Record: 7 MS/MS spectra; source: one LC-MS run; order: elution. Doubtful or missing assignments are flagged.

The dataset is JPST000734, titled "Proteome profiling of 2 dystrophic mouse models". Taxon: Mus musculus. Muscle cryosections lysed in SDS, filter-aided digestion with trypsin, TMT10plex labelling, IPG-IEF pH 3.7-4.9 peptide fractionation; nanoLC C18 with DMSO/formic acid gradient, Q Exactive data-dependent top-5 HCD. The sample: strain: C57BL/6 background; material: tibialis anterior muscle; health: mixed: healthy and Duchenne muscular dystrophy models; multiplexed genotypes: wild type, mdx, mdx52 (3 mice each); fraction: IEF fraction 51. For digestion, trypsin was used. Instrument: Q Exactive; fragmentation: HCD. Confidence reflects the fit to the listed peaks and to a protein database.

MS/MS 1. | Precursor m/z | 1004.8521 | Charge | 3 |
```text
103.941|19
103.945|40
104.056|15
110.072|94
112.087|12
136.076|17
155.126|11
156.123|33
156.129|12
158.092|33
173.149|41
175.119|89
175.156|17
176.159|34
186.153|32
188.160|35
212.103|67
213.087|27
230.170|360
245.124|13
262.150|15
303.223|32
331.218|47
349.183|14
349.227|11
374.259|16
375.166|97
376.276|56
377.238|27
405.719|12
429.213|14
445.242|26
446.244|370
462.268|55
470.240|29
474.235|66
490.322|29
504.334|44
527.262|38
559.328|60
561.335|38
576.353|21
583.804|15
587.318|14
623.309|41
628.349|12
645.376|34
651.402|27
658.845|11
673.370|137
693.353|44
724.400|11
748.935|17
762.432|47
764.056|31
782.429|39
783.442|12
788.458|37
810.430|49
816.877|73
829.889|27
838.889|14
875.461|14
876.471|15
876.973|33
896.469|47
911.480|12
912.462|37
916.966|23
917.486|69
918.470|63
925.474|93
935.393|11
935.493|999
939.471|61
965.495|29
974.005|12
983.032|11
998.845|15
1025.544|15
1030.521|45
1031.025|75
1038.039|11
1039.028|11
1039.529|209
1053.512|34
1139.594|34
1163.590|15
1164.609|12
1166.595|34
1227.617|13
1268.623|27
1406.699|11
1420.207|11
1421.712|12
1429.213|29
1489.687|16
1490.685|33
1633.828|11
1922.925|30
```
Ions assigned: 935.493 -> y8, 446.244 -> b2, 230.170 -> whole tag, 1039.529 -> b15 2+, 673.370 -> b4, 375.166 -> int(PNY), 110.072 -> immonium H, 925.474 -> b13 2+, 175.119 -> y1, 1031.025 -> b15-NH3 2+, 917.486 -> y8-H2O, 212.103 -> int(PN), 474.235 -> int(PNYV), 918.470 -> y8-NH3, 939.471 -> b6, 559.328 -> b3, 462.268 -> y4, 810.430 -> b5, 331.218 -> b1, 762.432 -> b9 2+, 1030.521 -> b15-H2O 2+, 782.429 -> b10-NH3 2+, 561.335 -> y5, 527.262 -> b7 2+, 1053.512 -> b7, 1166.595 -> b8, 645.376 -> a4, 158.092 -> y1-NH3, 876.973 -> b12 2+, 303.223 -> a1, 470.240 -> b6 2+, 213.087 -> int(DP), 445.242 -> y4-NH3, 916.966 -> b13-NH3 2+, 136.076 -> immonium Y, 1489.687 -> y14, 262.150 -> y2, 998.845 -> p-H2O 3+, 583.804 -> b8 2+, 587.318 -> int(PNYVL), 349.183 -> y3, 1227.617 -> y20 2+, 245.124 -> y2-NH3, 112.087 -> immonium R-NH3, 911.480 -> a6, 405.719 -> b5 2+, 724.400 -> y6
Match: [TMT6plex]-TDLNHENLK[TMT6plex]GGDD[Dehydrated]LDPNYVLSSR (medium); else [TMT6plex]-TDLNHENLK[TMT6plex]GGD[Dehydrated]DLDPNYVLSSR (very low)
Localization is not certain.

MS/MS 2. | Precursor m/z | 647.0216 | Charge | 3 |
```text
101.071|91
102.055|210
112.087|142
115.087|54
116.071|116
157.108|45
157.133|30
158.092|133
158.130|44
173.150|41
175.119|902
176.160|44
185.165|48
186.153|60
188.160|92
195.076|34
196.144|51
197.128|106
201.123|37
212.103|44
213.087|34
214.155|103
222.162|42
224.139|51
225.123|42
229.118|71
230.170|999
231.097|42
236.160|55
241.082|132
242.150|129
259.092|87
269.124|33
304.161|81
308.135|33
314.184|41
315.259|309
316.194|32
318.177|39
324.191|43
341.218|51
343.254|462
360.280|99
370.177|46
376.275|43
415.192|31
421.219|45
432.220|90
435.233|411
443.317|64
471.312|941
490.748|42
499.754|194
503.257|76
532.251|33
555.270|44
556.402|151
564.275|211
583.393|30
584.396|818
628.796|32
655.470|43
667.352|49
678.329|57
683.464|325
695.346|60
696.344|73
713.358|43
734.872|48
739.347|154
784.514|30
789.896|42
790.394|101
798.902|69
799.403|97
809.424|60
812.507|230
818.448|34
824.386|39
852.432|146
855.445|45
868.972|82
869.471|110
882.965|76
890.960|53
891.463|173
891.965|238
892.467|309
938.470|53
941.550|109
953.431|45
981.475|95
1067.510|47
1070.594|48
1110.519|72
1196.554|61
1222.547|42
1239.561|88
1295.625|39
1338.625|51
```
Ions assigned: 230.170 -> whole tag, 471.312 -> b2, 175.119 -> y1, 584.396 -> b3, 343.254 -> b1, 435.233 -> y7 2+, 683.464 -> b4, 315.259 -> a1, 812.507 -> b5, 564.275 -> y9 2+, 102.055 -> immonium E, 499.754 -> y8 2+, 739.347 -> y6-NH3, 556.402 -> a3, 852.432 -> y7-NH3, 112.087 -> immonium R-NH3, 158.092 -> y1-NH3, 241.082 -> int(EE-H2O), 242.150 -> int(QL), 941.550 -> b6, 214.155 -> int(QL-CO), 790.394 -> y13-NH3 2+, 799.403 -> y13 2+ isotope, 981.475 -> y8-NH3, 101.071 -> immonium Q, 432.220 -> y3, 1239.561 -> y10-NH3, 259.092 -> int(EE), 304.161 -> y2, 503.257 -> y4, 882.965 -> b13 2+, 1110.519 -> y9-NH3, 229.118 -> int(VE), 798.902 -> y13 2+, 443.317 -> a2, 678.329 -> y11 2+, 341.218 -> int(QLV), 1338.625 -> y11-NH3, 1070.594 -> b7, 734.872 -> y12 2+, 370.177 -> y6-NH3 2+, 157.108 -> y1-H2O, 555.270 -> y9-H2O 2+, 655.470 -> a4, 231.097 -> int(EE-CO), 490.748 -> y8-H2O 2+, 789.896 -> y13-H2O 2+, 201.123 -> int(VE-CO), 818.448 -> b12 2+, 628.796 -> y10 2+, 415.192 -> y3-NH3, 784.514 -> a5
Match: [TMT6plex]-IQLVEEELD[Dehydrated]RAQER (fairly high)

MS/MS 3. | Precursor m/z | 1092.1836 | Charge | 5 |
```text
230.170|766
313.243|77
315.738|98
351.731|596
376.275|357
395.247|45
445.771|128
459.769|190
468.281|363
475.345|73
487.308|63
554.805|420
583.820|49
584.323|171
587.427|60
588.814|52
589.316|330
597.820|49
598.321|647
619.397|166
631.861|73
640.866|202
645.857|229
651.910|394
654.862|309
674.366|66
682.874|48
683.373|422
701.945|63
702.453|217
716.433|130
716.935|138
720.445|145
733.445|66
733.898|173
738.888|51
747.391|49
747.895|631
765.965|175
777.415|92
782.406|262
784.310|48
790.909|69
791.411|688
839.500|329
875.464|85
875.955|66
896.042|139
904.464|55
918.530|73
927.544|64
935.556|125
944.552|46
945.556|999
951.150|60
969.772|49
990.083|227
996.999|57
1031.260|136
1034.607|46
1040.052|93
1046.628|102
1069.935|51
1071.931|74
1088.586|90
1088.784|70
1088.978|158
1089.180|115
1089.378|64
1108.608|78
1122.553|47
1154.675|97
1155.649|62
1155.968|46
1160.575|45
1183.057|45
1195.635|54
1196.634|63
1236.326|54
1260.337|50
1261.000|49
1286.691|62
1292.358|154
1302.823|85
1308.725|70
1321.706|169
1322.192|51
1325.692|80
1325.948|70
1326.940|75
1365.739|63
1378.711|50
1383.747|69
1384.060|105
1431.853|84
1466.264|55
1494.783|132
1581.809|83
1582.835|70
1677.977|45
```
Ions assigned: 230.170 -> whole tag, 376.275 -> y1, 1494.783 -> b12, 935.556 -> b7, 1196.634 -> b9 isotope, 1195.635 -> b9
Match: [TMT6plex]-SAIFSVTYPSPDIFLVVK[TMT6plex]LEK[TMT6plex]VLQQGDISEC[Carbamidomethyl]C[Carbamidomethyl]EPYM[Oxidation]VMK[TMT6plex] picked at isotope +3 (very low); else [TMT6plex]-SAIFSVTYPSPDIFLVVK[TMT6plex]LEK[TMT6plex]VLQQGDISEC[Carbamidomethyl]C[Carbamidomethyl]EPYMVM[Oxidation]K[TMT6plex] picked at isotope +3 (very low); else [TMT6plex]-SAIFSVTYPSPDIFLVVK[TMT6plex]LEK[TMT6plex]VLQQ[Deamidated]GDISEC[Carbamidomethyl]C[Carbamidomethyl]EPYM[Oxidation]VMK[TMT6plex] picked at isotope +2 (very low); else [TMT6plex]-SAIFSVTYPSPDIFLVVK[TMT6plex]LEK[TMT6plex]VLQ[Deamidated]QGDISEC[Carbamidomethyl]C[Carbamidomethyl]EPYM[Oxidation]VMK[TMT6plex] picked at isotope +2 (very low)

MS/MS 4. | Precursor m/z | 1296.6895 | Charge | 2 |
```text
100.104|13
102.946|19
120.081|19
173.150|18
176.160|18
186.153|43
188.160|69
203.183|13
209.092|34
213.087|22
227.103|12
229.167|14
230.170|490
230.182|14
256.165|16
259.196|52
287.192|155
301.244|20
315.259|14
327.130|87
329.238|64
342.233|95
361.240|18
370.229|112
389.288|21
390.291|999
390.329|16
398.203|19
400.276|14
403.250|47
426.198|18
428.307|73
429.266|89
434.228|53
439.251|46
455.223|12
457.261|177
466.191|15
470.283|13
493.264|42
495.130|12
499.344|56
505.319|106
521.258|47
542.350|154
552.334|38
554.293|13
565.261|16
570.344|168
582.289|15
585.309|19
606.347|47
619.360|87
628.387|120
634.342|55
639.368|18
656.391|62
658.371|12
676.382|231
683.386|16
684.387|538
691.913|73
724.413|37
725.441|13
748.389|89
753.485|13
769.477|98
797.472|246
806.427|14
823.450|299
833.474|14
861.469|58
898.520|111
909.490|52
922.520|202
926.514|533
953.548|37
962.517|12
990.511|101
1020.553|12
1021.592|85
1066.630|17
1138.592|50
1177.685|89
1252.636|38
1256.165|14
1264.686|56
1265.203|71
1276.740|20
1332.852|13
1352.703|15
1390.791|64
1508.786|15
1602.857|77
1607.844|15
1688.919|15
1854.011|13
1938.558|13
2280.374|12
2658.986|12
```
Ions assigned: none
Match: unknown

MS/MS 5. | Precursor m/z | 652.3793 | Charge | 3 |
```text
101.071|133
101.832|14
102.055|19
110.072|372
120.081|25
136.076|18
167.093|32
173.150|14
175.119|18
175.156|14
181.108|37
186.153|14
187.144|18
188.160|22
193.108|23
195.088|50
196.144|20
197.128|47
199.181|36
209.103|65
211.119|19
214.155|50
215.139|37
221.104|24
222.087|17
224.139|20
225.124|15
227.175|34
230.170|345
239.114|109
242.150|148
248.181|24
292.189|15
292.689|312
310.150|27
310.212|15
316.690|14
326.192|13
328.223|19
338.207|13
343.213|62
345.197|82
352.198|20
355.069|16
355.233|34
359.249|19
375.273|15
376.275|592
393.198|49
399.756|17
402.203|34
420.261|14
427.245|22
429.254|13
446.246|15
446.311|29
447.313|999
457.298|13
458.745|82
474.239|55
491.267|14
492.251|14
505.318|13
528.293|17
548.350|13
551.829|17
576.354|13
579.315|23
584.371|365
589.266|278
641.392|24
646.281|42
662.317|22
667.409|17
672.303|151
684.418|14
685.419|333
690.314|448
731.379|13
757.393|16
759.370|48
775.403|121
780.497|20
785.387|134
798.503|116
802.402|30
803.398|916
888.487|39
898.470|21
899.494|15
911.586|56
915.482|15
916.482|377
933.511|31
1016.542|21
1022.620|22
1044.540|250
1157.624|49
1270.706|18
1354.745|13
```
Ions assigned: 447.313 -> y2, 803.398 -> b5, 376.275 -> y1, 690.314 -> b4, 916.482 -> b6, 110.072 -> immonium H, 584.371 -> y3, 230.170 -> whole tag, 685.419 -> y4, 292.689 -> y3 2+, 589.266 -> b3, 1044.540 -> b7, 672.303 -> b4-H2O, 242.150 -> int(IQ), 785.387 -> b5-H2O, 101.071 -> immonium Q, 775.403 -> a5, 798.503 -> y5, 239.114 -> int(TH), 345.197 -> b1, 209.103 -> int(HA), 343.213 -> y4 2+, 911.586 -> y6, 474.239 -> b2, 214.155 -> int(IQ-CO), 1157.624 -> b8, 197.128 -> int(TL-H2O), 888.487 -> a6, 215.139 -> int(TL), 181.108 -> int(HA-CO), 199.181 -> int(LI-CO), 355.233 -> int(LIQ), 227.175 -> int(LI), 310.150 -> int(THA), 221.104 -> int(TH-H2O), 1022.620 -> y7-NH3, 662.317 -> a4, 898.470 -> b6-H2O, 1016.542 -> a7, 780.497 -> y5-H2O, 352.198 -> int(LTH), 211.119 -> int(TH-CO), 328.223 -> int(TLI), 359.249 -> y1-NH3, 102.055 -> immonium E, 187.144 -> int(TL-CO), 1270.706 -> b9, 399.756 -> y5 2+, 667.409 -> y4-H2O, 446.246 -> a2, 310.212 -> int(TLI-H2O)
Match: [TMT6plex]-DEDTLIQLLTHAK[TMT6plex] (high)

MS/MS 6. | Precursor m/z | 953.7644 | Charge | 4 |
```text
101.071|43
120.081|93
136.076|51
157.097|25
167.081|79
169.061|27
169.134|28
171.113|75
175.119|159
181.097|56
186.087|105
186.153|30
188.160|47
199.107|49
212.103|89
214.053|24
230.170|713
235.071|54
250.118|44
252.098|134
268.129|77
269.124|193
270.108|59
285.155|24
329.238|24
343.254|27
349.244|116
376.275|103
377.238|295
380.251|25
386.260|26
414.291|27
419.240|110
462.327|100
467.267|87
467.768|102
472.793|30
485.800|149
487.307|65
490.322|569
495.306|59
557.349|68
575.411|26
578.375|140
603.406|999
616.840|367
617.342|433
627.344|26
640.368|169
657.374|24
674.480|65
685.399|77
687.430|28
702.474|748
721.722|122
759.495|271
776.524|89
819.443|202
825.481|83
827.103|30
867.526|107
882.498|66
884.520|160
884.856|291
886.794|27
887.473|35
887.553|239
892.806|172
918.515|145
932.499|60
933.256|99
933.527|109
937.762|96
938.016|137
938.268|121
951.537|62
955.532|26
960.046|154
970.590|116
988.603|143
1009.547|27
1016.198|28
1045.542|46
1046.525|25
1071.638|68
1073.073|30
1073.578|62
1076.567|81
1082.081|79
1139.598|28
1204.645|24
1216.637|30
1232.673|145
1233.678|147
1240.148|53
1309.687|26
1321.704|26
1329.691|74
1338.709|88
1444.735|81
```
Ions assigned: 603.406 -> b3, 702.474 -> b4, 230.170 -> whole tag, 490.322 -> b2, 617.342 -> y11 2+ isotope, 616.840 -> y11 2+, 377.238 -> b1, 759.495 -> b5, 887.553 -> b6, 892.806 -> y22 3+, 640.368 -> y15 3+, 175.119 -> y1, 960.046 -> y15 2+, 988.603 -> b7, 721.722 -> y17 3+, 970.590 -> b7-H2O, 349.244 -> a1, 419.240 -> y3, 933.527 -> y8, 186.087 -> int(GQ), 467.768 -> y8 2+ isotope, 462.327 -> a2, 120.081 -> immonium F, 1338.709 -> y22 2+, 467.267 -> y8 2+, 1082.081 -> y17 2+, 171.113 -> int(GI), 1329.691 -> y12-H2O, 1071.638 -> b8-CH4SO, 674.480 -> a4, 951.537 -> y15-NH3 2+, 1073.578 -> y17-NH3 2+, 181.097 -> int(PT-H2O), 199.107 -> int(PT), 1045.542 -> y9-NH3, 101.071 -> immonium Q, 1073.073 -> y17-H2O 2+, 1139.598 -> y18 2+, 575.411 -> a3, 1309.687 -> b20-H2O 2+, 157.097 -> int(VG), 285.155 -> int(VGQ)
Match: [TMT6plex]-FLLVGQTM[Oxidation]PTSLDEDLTK[TMT6plex]DGIEALSSRPFR picked at isotope +1 (fairly high)

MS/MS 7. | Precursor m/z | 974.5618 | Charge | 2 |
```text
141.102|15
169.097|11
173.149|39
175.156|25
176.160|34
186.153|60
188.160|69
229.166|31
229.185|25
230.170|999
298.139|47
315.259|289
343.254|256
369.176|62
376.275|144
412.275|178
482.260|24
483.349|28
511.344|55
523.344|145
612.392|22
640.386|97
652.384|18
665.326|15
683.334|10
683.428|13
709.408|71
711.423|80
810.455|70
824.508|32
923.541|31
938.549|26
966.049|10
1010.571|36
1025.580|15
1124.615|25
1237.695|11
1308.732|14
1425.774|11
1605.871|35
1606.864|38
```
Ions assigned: 230.170 -> whole tag, 315.259 -> a1, 343.254 -> b1, 412.275 -> b2, 523.344 -> y2, 376.275 -> y1, 640.386 -> b4, 711.423 -> b5, 709.408 -> y4, 810.455 -> y5, 369.176 -> int(S[Dehydrated]VEA), 511.344 -> b3, 298.139 -> int(S[Dehydrated]VE), 1606.864 -> y13 isotope, 1010.571 -> y7, 1605.871 -> y13, 824.508 -> b6, 923.541 -> y6, 483.349 -> a3, 938.549 -> b7, 1124.615 -> y8, 612.392 -> a4, 652.384 -> y3, 141.102 -> int(S[Dehydrated]V-CO), 1025.580 -> b8, 1308.732 -> y10, 683.428 -> a5, 1237.695 -> y9, 1425.774 -> b12, 169.097 -> int(S[Dehydrated]V), 966.049 -> p-NH3 2+
Match: [TMT6plex]-LS[Dehydrated]VEALNSLTGEFK[TMT6plex] (fairly high)